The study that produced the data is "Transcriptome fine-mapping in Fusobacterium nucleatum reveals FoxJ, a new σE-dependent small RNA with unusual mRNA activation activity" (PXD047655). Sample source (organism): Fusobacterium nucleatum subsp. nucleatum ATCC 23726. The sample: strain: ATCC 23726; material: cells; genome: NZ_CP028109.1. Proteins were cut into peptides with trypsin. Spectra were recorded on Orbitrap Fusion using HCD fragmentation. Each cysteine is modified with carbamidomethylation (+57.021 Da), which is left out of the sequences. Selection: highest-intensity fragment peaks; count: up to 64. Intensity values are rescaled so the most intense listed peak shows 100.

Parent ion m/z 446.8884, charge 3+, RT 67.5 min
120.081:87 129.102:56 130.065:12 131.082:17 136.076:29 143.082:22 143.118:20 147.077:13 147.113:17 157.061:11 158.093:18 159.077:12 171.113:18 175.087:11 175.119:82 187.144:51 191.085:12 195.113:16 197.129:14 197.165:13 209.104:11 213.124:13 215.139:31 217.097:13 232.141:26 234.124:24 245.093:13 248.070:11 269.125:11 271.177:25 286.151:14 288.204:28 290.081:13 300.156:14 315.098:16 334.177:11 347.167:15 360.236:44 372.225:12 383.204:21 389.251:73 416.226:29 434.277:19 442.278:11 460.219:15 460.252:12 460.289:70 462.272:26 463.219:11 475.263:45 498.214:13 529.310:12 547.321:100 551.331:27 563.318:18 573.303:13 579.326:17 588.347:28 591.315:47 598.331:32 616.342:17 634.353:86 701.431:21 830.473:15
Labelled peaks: F immonium at 120.08; y1-H2O at 129.10; y1 at 147.11; a2 at 234.12; b2-NH3 at 245.09; y3 at 360.24; y4 at 475.26; y5 at 588.35; y6 at 701.43; y7 at 830.47
Plausible peptides:
1) NFSCELLDGRK - confident, 99%
Modified residues: only the fixed ones
Formula: C56H91N17O19S
Precursor mass error: +2.7 ppm
Intensity explained: 21%
Cleavages seen: 6 of 10
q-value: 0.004
Protein match: CRISPR-associated endoribonuclease Cas6 (cas6, D5RD31)
Residues whose order the peaks leave open: N1-C4, G9-R10
Likely interfering peptide: KYGIELSSATIR, 3+, precursor 446.59. Ions: y1 at 175.12; y2 at 288.20; y3 at 389.25; y4 at 460.29; b4 at 462.27; y5 at 547.32; b5 at 591.32; y6 at 634.35